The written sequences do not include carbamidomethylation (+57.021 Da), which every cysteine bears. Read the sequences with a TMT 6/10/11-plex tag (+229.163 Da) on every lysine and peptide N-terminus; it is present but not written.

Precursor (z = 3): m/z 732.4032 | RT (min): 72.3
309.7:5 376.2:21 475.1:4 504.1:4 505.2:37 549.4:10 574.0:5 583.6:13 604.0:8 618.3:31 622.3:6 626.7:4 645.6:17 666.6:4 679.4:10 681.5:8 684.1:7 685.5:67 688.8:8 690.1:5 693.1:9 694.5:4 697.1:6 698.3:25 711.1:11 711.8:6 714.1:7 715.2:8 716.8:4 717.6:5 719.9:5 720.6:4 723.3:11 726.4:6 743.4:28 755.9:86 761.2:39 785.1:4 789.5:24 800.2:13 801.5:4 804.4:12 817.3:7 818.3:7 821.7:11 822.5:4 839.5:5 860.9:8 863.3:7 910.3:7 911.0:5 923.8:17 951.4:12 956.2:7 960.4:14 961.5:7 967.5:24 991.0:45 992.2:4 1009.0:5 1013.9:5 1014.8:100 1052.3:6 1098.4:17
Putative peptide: SVSSTIFFHCDPLVK (almost certain)
Mods: only the fixed ones
Formula: C95[13C]8H161N21[15N]2O27S
Precursor error: +0.7 ppm
Share of listed intensity explained: 35%
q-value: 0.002
Protein: Cation-independent mannose-6-phosphate receptor (Igf2r, Q07113)
Residues the ladder does not order: S1-F7, P12-L13
Marked peaks:
y1	376.2
y7(2+)	549.4
b9(2+)	618.3
y4	685.5
b10(2+)	698.3
b11(2+)	755.9
y5	800.2
b6 or b12(2+)	804.4
b13(2+)	860.9
b7	951.4
y6	960.4
y6 isotope	961.5
b8	1098.4

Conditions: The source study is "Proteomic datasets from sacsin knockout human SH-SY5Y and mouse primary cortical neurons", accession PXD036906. Sample from Mus musculus. The proteins underwent trypsin digestion. Fragmentation = CID. Fragment tolerance: 0.5 m/z.